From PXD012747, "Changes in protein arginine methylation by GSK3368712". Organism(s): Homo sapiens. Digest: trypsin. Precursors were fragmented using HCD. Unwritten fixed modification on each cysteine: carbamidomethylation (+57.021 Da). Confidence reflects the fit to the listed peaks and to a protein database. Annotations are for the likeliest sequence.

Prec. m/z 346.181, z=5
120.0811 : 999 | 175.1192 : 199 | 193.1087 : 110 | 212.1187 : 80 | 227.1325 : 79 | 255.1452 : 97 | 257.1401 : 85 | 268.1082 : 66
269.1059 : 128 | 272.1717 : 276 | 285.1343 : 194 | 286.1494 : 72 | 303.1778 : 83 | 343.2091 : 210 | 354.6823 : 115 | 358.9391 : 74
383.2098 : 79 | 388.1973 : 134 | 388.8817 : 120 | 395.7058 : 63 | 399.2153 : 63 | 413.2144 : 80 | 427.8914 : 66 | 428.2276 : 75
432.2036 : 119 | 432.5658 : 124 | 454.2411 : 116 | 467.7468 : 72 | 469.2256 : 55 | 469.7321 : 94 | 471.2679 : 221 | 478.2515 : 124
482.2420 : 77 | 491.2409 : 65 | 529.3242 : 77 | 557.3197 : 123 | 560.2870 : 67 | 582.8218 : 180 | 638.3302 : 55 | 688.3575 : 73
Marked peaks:
- 120.0811: immonium F
- 175.1192: y1
- 255.1452: y2-NH3
- 257.1401: int. FH-CO
- 269.1059: int. HM
- 272.1717: y2
- 285.1343: int. FH
- 343.2091: y3
- 388.8817: y9³⁺
- 432.2036: b3
- 432.5658: y10³⁺
- 454.2411: y4-NH3
- 471.2679: y4
- 478.2515: y11³⁺
- 557.3197: int. PR[Dimethyl]FQ
- 560.2870: b8²⁺
- 582.8218: y9²⁺
Proposed peptide: FFHMPR[Dimethyl]FQHQAPR (fairly high, 85%)
Modified residues: dimethylation on R6
Molecular formula: C81H115N25O16S
Monoisotopic mass: 1725.8674 Da
Bonds covered: 8 of 12
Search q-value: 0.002
From protein: pre-mRNA 3' end processing protein WDR33 (WDR33, Q9C0J8)
Taxon: Homo sapiens
Measured neutral mass: 1725.869 Da